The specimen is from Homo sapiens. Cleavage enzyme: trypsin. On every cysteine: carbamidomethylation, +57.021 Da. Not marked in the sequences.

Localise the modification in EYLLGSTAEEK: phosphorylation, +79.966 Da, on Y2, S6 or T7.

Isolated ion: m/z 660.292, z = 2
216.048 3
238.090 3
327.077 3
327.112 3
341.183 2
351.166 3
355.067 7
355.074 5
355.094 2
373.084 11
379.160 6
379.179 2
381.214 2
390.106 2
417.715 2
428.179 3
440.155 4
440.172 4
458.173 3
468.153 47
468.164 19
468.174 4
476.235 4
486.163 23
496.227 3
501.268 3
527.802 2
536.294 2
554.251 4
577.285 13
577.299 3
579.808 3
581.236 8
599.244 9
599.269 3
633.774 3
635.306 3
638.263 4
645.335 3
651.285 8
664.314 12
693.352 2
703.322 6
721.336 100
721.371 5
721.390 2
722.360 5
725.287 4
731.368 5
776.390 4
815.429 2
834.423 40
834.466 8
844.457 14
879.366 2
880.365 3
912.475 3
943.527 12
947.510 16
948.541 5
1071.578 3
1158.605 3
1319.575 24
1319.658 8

Answer: Y2 (EY(+79.97)LLGSTAEEK). ion(s): b3 at 486.163, y7 at 721.336 and y8 at 834.423 | fits: Y2 | does not fit: S6. b3 at 486.163, y7 at 721.336 and y8 at 834.423 can be matched with the modification on Y2, but not with it on T7.

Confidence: 0.99
Assignments: 355.067 = b2-H2O, 373.084 = b2, 417.715 = y8^2, 458.173 = a3, 468.153 = b3-H2O, 476.235 = y4, 486.163 = b3, 577.285 = y5, 581.236 = b4-H2O, 599.244 = b4, 638.263 = b5-H2O, 651.285 = precursor-H2O^2, 664.314 = y6, 703.322 = y7-H2O, 721.336 = y7, 725.287 = b6-H2O, 834.423 = y8, 947.510 = y9, 1319.575 = precursor